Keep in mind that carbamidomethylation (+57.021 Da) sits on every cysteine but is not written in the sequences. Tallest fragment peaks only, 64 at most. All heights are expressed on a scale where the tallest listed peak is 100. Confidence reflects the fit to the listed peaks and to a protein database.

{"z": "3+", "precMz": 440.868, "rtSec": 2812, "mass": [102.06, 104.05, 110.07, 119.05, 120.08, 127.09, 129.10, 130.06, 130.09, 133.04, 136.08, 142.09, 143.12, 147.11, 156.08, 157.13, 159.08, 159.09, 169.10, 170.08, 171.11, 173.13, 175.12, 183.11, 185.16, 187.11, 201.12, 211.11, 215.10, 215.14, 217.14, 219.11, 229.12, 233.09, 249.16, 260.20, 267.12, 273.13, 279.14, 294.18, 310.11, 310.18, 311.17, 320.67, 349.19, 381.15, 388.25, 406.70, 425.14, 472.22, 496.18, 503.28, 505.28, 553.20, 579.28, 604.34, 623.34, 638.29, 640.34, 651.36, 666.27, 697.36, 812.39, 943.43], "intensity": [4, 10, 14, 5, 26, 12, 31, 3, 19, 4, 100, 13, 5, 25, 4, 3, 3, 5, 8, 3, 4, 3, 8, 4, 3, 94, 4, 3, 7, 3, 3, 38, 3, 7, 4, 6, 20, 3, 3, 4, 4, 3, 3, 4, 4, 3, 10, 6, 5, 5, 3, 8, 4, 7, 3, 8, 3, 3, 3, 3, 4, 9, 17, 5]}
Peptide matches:
1. DVYMN(+0.98)GHDAGLK, probability 99%
Calculated monoisotopic mass: 1319.5816 Da
Backbone bonds with an ion: 9 of 11
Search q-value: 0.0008
Measured neutral mass: 1319.582 Da
Order taken from the database: D1-V2, A9-G10
Peak annotations: {"y1": 147.11, "y2": 260.20, "y4": 388.25, "y5": 503.28, "y6": 640.34, "y6++": 320.67, "y7": 697.36, "y7++": 349.19, "y8": 812.39, "y8++": 406.70, "y9": 943.43, "y9++": 472.22, "b2": 215.10, "y1-H2O": 129.10, "y1-NH3": 130.09, "a2": 187.11, "internal GL-CO": 143.12, "internal GL": 171.11, "internal N(+0.98)GH": 310.11, "internal GHDA": 381.15, "internal N(+0.98)GHD": 425.14, "immonium M": 104.05, "immonium H": 110.07, "immonium Y": 136.08}

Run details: Recorded for this sample: organism: human gut metagenome; material: feces. The enzyme used for digestion was trypsin. The spectra were recorded on Q Exactive HF.